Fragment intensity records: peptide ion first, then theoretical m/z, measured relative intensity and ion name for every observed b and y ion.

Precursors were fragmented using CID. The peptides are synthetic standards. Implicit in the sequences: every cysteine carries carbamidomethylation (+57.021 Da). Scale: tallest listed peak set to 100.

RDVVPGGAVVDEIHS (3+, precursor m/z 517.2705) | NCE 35
186.106 ... 1 "b3++"
243.109 ... 4 "y2+"
243.121 ... 4 "y4++"
272.135 ... 2 "b2+"
284.166 ... 3 "b5++"
312.677 ... 2 "b6++"
341.188 ... 8 "b7++"
350.169 ... 17 "y6++"
356.193 ... 6 "y3+"
371.204 ... 2 "b3+"
376.706 ... 37 "b8++"
399.703 ... 31 "y7++"
426.240 ... 88 "b9++"
435.222 ... 6 "y8++"
463.733 ... 4 "y9++"
470.272 ... 18 "b4+"
475.775 ... 45 "b10++"
485.235 ... 12 "y4+"
492.243 ... 8 "y10++"
533.288 ... 6 "b11++"
540.770 ... 8 "y11++"
567.325 ... 1 "b5+"
590.304 ... 2 "y12++"
597.809 ... 8 "b12++"
600.262 ... 54 "y5+"
624.346 ... 2 "b6+"
654.351 ... 17 "b13++"
681.368 ... 11 "b7+"
697.352 ... 2 "y14++"
699.331 ... 100 "y6+"
722.881 ... 14 "b14++"
752.405 ... 71 "b8+"
798.399 ... 11 "y7+"
851.473 ... 17 "b9+"
869.436 ... 1 "y8+"
926.458 ... 1 "y9+"
950.542 ... 1 "b10+"
983.479 ... 1 "y10+"
1065.569 ... 1 "b11+"
1194.611 ... 1 "b12+"

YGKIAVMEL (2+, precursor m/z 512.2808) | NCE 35
221.092 ... 3 "b2+"
261.145 ... 43 "y2+"
267.158 ... 1 "b5++"
316.692 ... 1 "b6++"
349.187 ... 21 "b3+"
382.212 ... 5 "b7++"
392.185 ... 55 "y3+"
402.238 ... 1 "y7++"
446.733 ... 100 "b8++"
462.271 ... 10 "b4+"
491.253 ... 17 "y4+"
533.308 ... 27 "b5+"
562.291 ... 5 "y5+"
632.377 ... 86 "b6+"
675.375 ... 9 "y6+"
763.417 ... 79 "b7+"
803.470 ... 6 "y7+"
860.491 ... 5 "y8+"
892.460 ... 67 "b8+"

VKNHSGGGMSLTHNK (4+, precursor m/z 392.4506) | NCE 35
114.589 ... 1 "b2++"
131.081 ... 1 "y2++"
147.113 ... 6 "y1+"
167.092 ... 3 "y4+++"
199.611 ... 12 "y3++"
227.454 ... 5 "b7+++"
228.171 ... 7 "b2+"
240.140 ... 15 "b4++"
246.461 ... 4 "b8+++"
250.135 ... 26 "y4++"
261.156 ... 27 "y2+"
277.478 ... 4 "y7+++"
290.141 ... 8 "b9+++"
306.677 ... 15 "y5++"
312.167 ... 9 "b6++"
319.152 ... 7 "b10+++"
340.677 ... 8 "b7++"
350.193 ... 16 "y6++"
363.510 ... 41 "y11+++"
369.188 ... 31 "b8++"
398.215 ... 27 "y3+"
409.196 ... 10 "y12+++"
415.713 ... 7 "y7++"
434.708 ... 11 "b9++"
447.211 ... 83 "y13+++"
472.735 ... 26 "y9++"
474.230 ... 70 "b14+++"
478.224 ... 100 "b10++"
479.272 ... 29 "b4+"
489.909 ... 95 "y14+++"
499.262 ... 90 "y4+"
501.245 ... 94 "y10++"
534.766 ... 30 "b11++"
544.761 ... 27 "y11++"
585.290 ... 4 "b12++"
612.346 ... 10 "y5+"
613.291 ... 6 "y12++"
623.326 ... 1 "b6+"
653.820 ... 2 "b13++"
670.312 ... 5 "y13++"
699.378 ... 7 "y6+"
868.409 ... 1 "b9+"
887.440 ... 2 "y8+"

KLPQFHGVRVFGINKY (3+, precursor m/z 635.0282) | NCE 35
182.081 ... 1 "y1+"
234.152 ... 1 "b4++"
242.186 ... 2 "b2+"
269.155 ... 1 "y4++"
310.176 ... 1 "y2+"
339.239 ... 1 "b3+"
371.200 ... 1 "y6++"
376.216 ... 1 "b6++"
404.727 ... 1 "b7++"
424.219 ... 1 "y3+"
454.261 ... 2 "b8++"
467.298 ... 1 "b4+"
532.312 ... 1 "b9++"
537.303 ... 1 "y4+"
576.830 ... 3 "y10++"
581.846 ... 2 "b10++"
594.325 ... 2 "y5+"
614.366 ... 3 "b5+"
645.359 ... 1 "y11++"
655.380 ... 3 "b11++"
683.891 ... 2 "b12++"
718.893 ... 3 "y12++"
740.433 ... 14 "b13++"
741.393 ... 5 "y6+"
751.425 ... 1 "b6+"
782.923 ... 3 "y13++"
797.454 ... 10 "b14++"
808.446 ... 2 "b7+"
831.449 ... 100 "y14++"
840.461 ... 1 "y7+"
861.502 ... 15 "b15++"
887.991 ... 18 "y15++"
907.515 ... 1 "b8+"
996.562 ... 1 "y8+"
1063.616 ... 1 "b9+"
1095.631 ... 1 "y9+"
1152.652 ... 1 "y10+"
1162.684 ... 1 "b10+"
1289.711 ... 1 "y11+"
1309.753 ... 1 "b11+"
1366.774 ... 1 "b12+"
1436.780 ... 1 "y12+"

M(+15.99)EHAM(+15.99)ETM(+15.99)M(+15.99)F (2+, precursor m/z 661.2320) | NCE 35
277.085 ... 1 "b2+"
313.122 ... 27 "y2+"
316.612 ... 1 "b5++"
414.144 ... 2 "b3+"
431.657 ... 1 "b7++"
460.157 ... 17 "y3+"
485.181 ... 3 "b4+"
505.175 ... 25 "b8++"
561.205 ... 21 "y4+"
578.693 ... 100 "b9++"
587.714 ... 3 "y9++"
632.217 ... 14 "b5+"
690.247 ... 3 "y5+"
761.259 ... 19 "b6+"
837.283 ... 2 "y6+"
862.307 ... 15 "b7+"
908.320 ... 2 "y7+"
1009.342 ... 41 "b8+"
1045.379 ... 1 "y8+"
1156.378 ... 1 "b9+"
1174.421 ... 1 "y9+"

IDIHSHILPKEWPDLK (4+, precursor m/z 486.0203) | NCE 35
147.113 ... 1 "y1+"
229.118 ... 4 "b2+"
235.122 ... 1 "b6+++"
236.642 ... 1 "y4++"
240.134 ... 1 "b4++"
260.197 ... 30 "y2+"
329.682 ... 1 "y5++"
338.187 ... 1 "y8+++"
342.202 ... 1 "b3+"
352.180 ... 2 "b6++"
375.224 ... 1 "y3+"
394.203 ... 1 "y6++"
408.722 ... 6 "b7++"
413.576 ... 1 "y10+++"
428.575 ... 1 "b11+++"
458.250 ... 2 "y7++"
459.263 ... 1 "y11+++"
465.264 ... 11 "b8++"
472.277 ... 3 "y4+"
479.261 ... 2 "b4+"
490.602 ... 1 "b12+++"
506.777 ... 6 "y8++"
513.790 ... 1 "b9++"
522.952 ... 1 "b13+++"
561.295 ... 100 "b14+++"
563.319 ... 4 "y9++"
566.293 ... 5 "b5+"
571.654 ... 28 "y14+++"
577.838 ... 1 "b10++"
598.989 ... 3 "b15+++"
609.997 ... 41 "y15+++"
619.861 ... 3 "y10++"
642.359 ... 1 "b11++"
658.356 ... 1 "y5+"
688.390 ... 1 "y11++"
703.352 ... 2 "b6+"
731.906 ... 3 "y12++"
735.399 ... 3 "b12++"
783.925 ... 1 "b13++"
787.398 ... 1 "y6+"
800.436 ... 1 "y13++"
816.436 ... 2 "b7+"
841.438 ... 1 "b14++"
897.981 ... 1 "b15++"
915.493 ... 1 "y7+"
929.520 ... 2 "b8+"
1012.546 ... 1 "y8+"

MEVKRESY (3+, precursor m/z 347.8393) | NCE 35
182.081 ... 2 "y1+"
261.090 ... 5 "b2+"
269.113 ... 1 "y2+"
277.632 ... 1 "y4++"
322.681 ... 1 "b5++"
360.159 ... 1 "b3+"
387.202 ... 1 "b6++"
391.214 ... 39 "y6++"
398.156 ... 1 "y3+"
430.718 ... 2 "b7++"
455.735 ... 100 "y7++"
554.257 ... 1 "y4+"
644.355 ... 1 "b5+"
682.352 ... 1 "y5+"
781.420 ... 1 "y6+"

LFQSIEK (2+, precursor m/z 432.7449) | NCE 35
147.113 ... 2 "y1+"
261.160 ... 32 "b2+"
276.155 ... 3 "y2+"
302.669 ... 1 "y5++"
376.203 ... 3 "y6++"
389.218 ... 8 "b3+"
389.239 ... 8 "y3+"
476.250 ... 19 "b4+"
476.271 ... 19 "y4+"
589.334 ... 1 "b5+"
604.330 ... 100 "y5+"
718.377 ... 3 "b6+"
751.398 ... 15 "y6+"

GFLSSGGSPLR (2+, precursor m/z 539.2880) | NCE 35
175.119 ... 4 "y1+"
205.097 ... 19 "b2+"
265.158 ... 9 "y5++"
288.203 ... 1 "y2+"
318.181 ... 34 "b3+"
337.185 ... 1 "y7++"
380.701 ... 1 "y8++"
385.256 ... 37 "y3+"
405.213 ... 27 "b4+"
437.243 ... 34 "y9++"
472.288 ... 15 "y4+"
492.245 ... 20 "b5+"
510.777 ... 5 "y10++"
529.309 ... 39 "y5+"
549.267 ... 7 "b6+"
586.331 ... 72 "y6+"
606.288 ... 7 "b7+"
673.363 ... 58 "y7+"
693.320 ... 14 "b8+"
760.395 ... 100 "y8+"
790.373 ... 1 "b9+"
873.479 ... 19 "y9+"
903.457 ... 7 "b10+"

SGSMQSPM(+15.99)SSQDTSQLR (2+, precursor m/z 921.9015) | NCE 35
288.203 ... 4 "y2+"
363.133 ... 2 "b4+"
416.262 ... 6 "y3+"
491.192 ... 9 "b5+"
503.294 ... 15 "y4+"
511.249 ... 1 "y9++"
578.224 ... 11 "b6+"
584.767 ... 1 "y10++"
604.341 ... 22 "y5+"
633.293 ... 10 "y11++"
675.277 ... 1 "b7+"
676.809 ... 6 "y12++"
719.368 ... 19 "y6+"
740.838 ... 12 "y13++"
806.359 ... 12 "y14++"
822.312 ... 7 "b8+"
847.427 ... 16 "y7+"
849.875 ... 7 "y15++"
878.385 ... 4 "y16++"
909.344 ... 3 "b9+"
934.459 ... 14 "y8+"
996.376 ... 3 "b10+"
1021.491 ... 18 "y9+"
1124.435 ... 6 "b11+"
1168.526 ... 4 "y10+"
1239.462 ... 11 "b12+"
1265.579 ... 100 "y11+"
1340.509 ... 5 "b13+"
1352.611 ... 59 "y12+"
1427.541 ... 2 "b14+"
1480.670 ... 5 "y13+"
1555.600 ... 3 "b15+"
1611.710 ... 1 "y14+"
1668.684 ... 7 "b16+"

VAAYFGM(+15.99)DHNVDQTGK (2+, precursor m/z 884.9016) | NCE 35
305.182 ... 16 "y3+"
405.213 ... 7 "b4+"
433.241 ... 41 "y4+"
504.716 ... 1 "b9++"
507.236 ... 8 "y9++"
548.267 ... 54 "y5+"
552.282 ... 12 "b5+"
609.264 ... 17 "y11++"
609.303 ... 17 "b6+"
611.271 ... 1 "b11++"
647.336 ... 23 "y6+"
668.785 ... 3 "b12++"
682.799 ... 57 "y12++"
732.814 ... 31 "b13++"
756.339 ... 7 "b7+"
761.379 ... 47 "y7+"
764.330 ... 87 "y13++"
783.338 ... 5 "b14++"
799.849 ... 100 "y14++"
811.849 ... 9 "b15++"
835.367 ... 33 "y15++"
871.365 ... 17 "b8+"
898.438 ... 52 "y8+"
1008.424 ... 24 "b9+"
1013.465 ... 31 "y9+"
1122.467 ... 18 "b10+"
1160.500 ... 15 "y10+"
1217.521 ... 82 "y11+"
1221.536 ... 49 "b11+"
1336.563 ... 76 "b12+"
1364.590 ... 47 "y12+"
1464.621 ... 29 "b13+"
1527.653 ... 7 "y13+"
1565.669 ... 9 "b14+"
1598.690 ... 2 "y14+"
1622.690 ... 6 "b15+"
1669.728 ... 1 "y15+"

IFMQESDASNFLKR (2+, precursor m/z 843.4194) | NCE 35
261.160 ... 8 "b2+"
303.214 ... 5 "y2+"
392.200 ... 3 "b3+"
416.298 ... 7 "y3+"
418.243 ... 2 "y7++"
519.272 ... 2 "y9++"
520.259 ... 4 "b4+"
563.366 ... 10 "y4+"
583.794 ... 2 "y10++"
647.823 ... 16 "y11++"
649.301 ... 10 "b5+"
677.409 ... 14 "y5+"
713.343 ... 100 "y12++"
736.333 ... 2 "b6+"
756.364 ... 1 "b13++"
764.441 ... 32 "y6+"
786.877 ... 43 "y13++"
835.478 ... 79 "y7+"
851.360 ... 3 "b7+"
922.398 ... 3 "b8+"
950.505 ... 32 "y8+"
1009.430 ... 1 "b9+"
1037.537 ... 81 "y9+"
1123.472 ... 2 "b10+"
1166.580 ... 54 "y10+"
1270.541 ... 5 "b11+"
1294.639 ... 21 "y11+"
1383.625 ... 4 "b12+"
1425.679 ... 15 "y12+"
1511.720 ... 2 "b13+"
1572.748 ... 1 "y13+"

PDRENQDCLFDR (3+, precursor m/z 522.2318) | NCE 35
175.119 ... 13 "y1+"
185.098 ... 1 "b3++"
213.087 ... 4 "b2+"
219.111 ... 2 "y3++"
249.619 ... 2 "b4++"
275.653 ... 2 "y4++"
290.146 ... 11 "y2+"
306.640 ... 6 "b5++"
355.668 ... 8 "y5++"
369.188 ... 7 "b3+"
370.670 ... 17 "b6++"
413.182 ... 3 "y6++"
428.183 ... 62 "b7++"
437.214 ... 100 "y3+"
477.211 ... 6 "y7++"
498.231 ... 11 "b4+"
508.199 ... 26 "b8++"
534.232 ... 2 "y8++"
550.298 ... 60 "y4+"
564.741 ... 11 "b9++"
598.754 ... 1 "y9++"
612.274 ... 13 "b5+"
638.275 ... 7 "b10++"
676.804 ... 16 "y10++"
695.788 ... 17 "b11++"
710.329 ... 55 "y5+"
734.318 ... 30 "y11++"
740.332 ... 11 "b6+"
825.356 ... 23 "y6+"
855.359 ... 10 "b7+"
953.415 ... 1 "y7+"
1015.390 ... 2 "b8+"
1067.458 ... 1 "y8+"
1128.474 ... 1 "b9+"
1196.500 ... 1 "y9+"
1467.628 ... 1 "y11+"